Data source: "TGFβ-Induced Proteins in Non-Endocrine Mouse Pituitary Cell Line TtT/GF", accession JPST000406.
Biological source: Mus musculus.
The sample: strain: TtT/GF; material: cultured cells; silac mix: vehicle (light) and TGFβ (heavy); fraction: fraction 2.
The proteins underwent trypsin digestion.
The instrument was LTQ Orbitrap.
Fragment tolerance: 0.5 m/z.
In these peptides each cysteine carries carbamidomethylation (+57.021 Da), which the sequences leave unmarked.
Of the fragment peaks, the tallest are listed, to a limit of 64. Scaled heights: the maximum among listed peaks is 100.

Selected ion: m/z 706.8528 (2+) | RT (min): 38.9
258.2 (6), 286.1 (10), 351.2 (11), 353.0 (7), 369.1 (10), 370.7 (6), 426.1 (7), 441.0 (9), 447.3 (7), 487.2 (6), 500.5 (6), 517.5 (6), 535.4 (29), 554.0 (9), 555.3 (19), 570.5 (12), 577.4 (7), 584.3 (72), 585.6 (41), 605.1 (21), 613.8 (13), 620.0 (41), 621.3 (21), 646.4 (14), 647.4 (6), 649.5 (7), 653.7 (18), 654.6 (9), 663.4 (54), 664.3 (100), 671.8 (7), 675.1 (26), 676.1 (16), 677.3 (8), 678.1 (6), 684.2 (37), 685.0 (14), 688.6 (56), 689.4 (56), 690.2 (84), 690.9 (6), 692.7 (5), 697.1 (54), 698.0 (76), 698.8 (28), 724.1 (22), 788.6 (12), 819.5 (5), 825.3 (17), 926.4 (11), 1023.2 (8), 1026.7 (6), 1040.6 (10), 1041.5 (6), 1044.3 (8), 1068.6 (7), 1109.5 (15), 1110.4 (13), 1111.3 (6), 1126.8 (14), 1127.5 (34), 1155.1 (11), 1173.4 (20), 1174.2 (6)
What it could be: {"DAVSNTTNQLESK(+6.02)": 0.99}
Precursor error: +1.7 ppm
Bond coverage: 9 of 12
Source protein: Kinectin (Ktn1, Q61595)
Neutral mass: 1411.691 Da
Interpreted peaks: 258.2 is a3, 286.1 is b3, 369.1 is y3, 487.2 is b5, 555.3 is y10-H2O^2, 613.8 is y11^2, 649.5 is y12^2, 689.4 is b7, 698.0 is p-H2O^2, 724.1 is y6, 825.3 is y7, 926.4 is y8, 1040.6 is y9, 1041.5 is y9 13C, 1044.3 is b10, 1109.5 is y10-H2O, 1110.4 is y10-H2O 13C, 1127.5 is y10, 1173.4 is b11